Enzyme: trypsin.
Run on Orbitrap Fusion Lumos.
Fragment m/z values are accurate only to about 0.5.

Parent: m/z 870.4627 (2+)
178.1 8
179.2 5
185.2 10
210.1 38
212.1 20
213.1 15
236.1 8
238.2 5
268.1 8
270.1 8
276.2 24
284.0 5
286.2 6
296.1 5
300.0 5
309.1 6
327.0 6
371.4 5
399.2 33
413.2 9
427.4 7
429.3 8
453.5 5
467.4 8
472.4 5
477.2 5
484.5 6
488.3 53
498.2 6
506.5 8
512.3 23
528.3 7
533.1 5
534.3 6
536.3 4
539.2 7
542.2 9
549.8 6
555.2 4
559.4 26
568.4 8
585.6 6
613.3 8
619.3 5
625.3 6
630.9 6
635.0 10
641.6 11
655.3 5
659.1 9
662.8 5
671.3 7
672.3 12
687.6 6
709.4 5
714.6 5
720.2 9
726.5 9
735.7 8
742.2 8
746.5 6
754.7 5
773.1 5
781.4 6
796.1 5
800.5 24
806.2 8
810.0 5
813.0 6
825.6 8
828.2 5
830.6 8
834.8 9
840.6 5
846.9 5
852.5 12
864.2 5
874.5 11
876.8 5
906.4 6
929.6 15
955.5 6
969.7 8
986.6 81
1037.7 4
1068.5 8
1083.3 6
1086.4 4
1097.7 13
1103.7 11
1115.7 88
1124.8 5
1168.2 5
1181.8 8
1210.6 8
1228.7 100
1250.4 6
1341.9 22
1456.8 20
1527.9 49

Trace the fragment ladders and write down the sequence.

The precursor is at m/z 870.4627, its charge is 2+, and its neutral mass is 1738.911 Da.

y ladder, starting at 19.018 for water plus a proton, read from the C-terminus:
y2 276.2: +257.2 = a gap, perhaps A + W, or C(+57.02) + P, or E + K/Q, or R + T
y4 488.3: +212.1 = a gap, perhaps D + P, or L/I + V
y5 559.4: +71.1 = A
y6 672.3: +112.9 = L/I
y7 800.5: +128.2 = K/Q
y8 929.6: +129.1 = E
y9 986.6: +57.0 = G
y10 1115.7: +129.1 = E
y11 1228.7: +113.0 = L/I
y12 1341.9: +113.2 = L/I
y13 1456.8: +114.9 = D
y14 1527.9: +71.1 = A
From the final y ion to the whole peptide (MH+): 212.0 = a gap, perhaps D + P, or L/I + V

b series from the N-terminal end, starting value H+ (1.007):
b 399.2: +398.2 = a stretch of undetermined residues
b 512.3: +113.1 = L/I
b 754.7: +242.4 = a gap, perhaps E + L/I, or K/Q + N
b 1068.5: +313.8 = a gap, perhaps K/Q + W
b 1181.8: +113.3 = L/I

What the steps support is (212.0 Da)ADLLEGE(K/Q)LA(212.1 Da)(257.2 Da); they leave the rest open. Mass does not tell L from I, so L stands for either.

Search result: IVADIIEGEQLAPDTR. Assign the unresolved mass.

The gap of 212.0 is IV, calculated 212.152.
The gap of 212.1 is PD, calculated 212.080.
The gap of 257.2 is TR, calculated 257.149.
Its calculated mass is 1738.910 Da, and the precursor gives 1738.911.

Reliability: 99%
Peak assignments: 276.2 [y2], 488.3 [y4], 559.4 [y5], 672.3 [y6], 800.5 [y7], 929.6 [y8], 986.6 [y9], 1115.7 [y10], 1228.7 [y11], 1341.9 [y12], 1456.8 [y13], 1527.9 [y14], 399.2 [b4], 512.3 [b5], 754.7 [b7], 1068.5 [b10], 1181.8 [b11], 542.2 [y5-NH3], 969.7 [y9-NH3], 1097.7 [y10-H2O], 1210.6 [y11-H2O], 720.2 [y13-H2O^2+], 185.2 [a2], 371.4 [a4], 484.5 [a5], 726.5 [a7]